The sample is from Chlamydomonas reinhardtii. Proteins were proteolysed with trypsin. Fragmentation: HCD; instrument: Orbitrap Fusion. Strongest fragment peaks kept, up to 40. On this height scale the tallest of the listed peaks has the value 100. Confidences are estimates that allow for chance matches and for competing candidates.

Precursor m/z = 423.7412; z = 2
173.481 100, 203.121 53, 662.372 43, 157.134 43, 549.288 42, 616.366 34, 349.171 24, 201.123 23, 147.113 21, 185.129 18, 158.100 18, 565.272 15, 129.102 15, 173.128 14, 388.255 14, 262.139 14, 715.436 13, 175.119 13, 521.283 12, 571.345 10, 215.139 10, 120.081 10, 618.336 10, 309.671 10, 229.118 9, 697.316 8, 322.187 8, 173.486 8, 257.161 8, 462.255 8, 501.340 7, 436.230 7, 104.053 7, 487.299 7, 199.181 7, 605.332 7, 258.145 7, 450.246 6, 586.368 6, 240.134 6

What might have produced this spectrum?
MVDILQK (confidence 99%)

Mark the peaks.
104.053 Imm-M
129.102 y1-H2O
147.113 y1
203.121 a2
257.161 y2-H2O
258.145 y2-NH3
388.255 y3
501.340 y4
616.366 y5
715.436 y6

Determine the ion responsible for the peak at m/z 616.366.
The peak at m/z 616.366 belongs to y5, i.e. the last 5 residues (DILQK), charge 1+.

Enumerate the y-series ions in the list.
y1, y3, y4, y5 and y6.

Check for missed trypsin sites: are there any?
Zero missed sites.